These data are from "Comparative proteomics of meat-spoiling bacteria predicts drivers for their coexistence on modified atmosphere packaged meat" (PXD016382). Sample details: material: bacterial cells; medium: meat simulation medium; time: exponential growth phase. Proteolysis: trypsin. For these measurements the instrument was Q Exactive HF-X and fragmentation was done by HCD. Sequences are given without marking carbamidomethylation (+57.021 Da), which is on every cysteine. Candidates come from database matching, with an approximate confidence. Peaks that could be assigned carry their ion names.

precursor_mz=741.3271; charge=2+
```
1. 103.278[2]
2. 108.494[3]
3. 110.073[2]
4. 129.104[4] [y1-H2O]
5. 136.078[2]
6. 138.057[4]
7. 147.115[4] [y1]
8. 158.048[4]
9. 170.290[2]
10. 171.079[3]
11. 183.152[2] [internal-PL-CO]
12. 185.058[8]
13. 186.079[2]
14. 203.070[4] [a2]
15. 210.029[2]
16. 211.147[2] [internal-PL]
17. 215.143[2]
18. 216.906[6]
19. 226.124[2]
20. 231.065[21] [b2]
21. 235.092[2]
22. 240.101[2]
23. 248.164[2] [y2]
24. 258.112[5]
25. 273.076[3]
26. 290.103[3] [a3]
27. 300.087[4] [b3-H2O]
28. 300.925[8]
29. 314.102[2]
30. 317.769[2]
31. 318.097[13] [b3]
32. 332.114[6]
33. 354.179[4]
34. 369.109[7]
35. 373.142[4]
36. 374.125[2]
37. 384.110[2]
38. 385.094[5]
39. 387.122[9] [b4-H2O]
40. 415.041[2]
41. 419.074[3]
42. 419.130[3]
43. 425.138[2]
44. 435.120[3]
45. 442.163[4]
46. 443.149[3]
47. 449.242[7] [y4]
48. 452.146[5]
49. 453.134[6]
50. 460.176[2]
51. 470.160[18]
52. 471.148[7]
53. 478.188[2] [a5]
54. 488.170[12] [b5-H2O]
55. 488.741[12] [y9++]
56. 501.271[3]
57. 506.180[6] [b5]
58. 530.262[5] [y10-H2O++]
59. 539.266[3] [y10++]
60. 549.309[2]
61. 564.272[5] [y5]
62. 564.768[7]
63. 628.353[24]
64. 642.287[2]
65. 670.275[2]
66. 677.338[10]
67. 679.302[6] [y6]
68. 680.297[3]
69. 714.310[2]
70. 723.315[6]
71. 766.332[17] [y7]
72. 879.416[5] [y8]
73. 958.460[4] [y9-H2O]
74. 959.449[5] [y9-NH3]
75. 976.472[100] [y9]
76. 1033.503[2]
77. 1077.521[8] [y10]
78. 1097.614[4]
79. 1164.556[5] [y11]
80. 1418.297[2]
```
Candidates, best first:
#1 N(deam)DSSTPLSDDNSTK [0.99]
Modified residues: deamidation on N1
Theoretical neutral mass: 1480.6165 Da
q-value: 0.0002
Protein: Serine protease (CNY62_05420, A0A1D2LMJ5)
Location: 70-83
Organism: Brochothrix thermosphacta
Precursor neutral mass: 1480.640 Da
Stretches of unproven order: N1-D2, N11-S12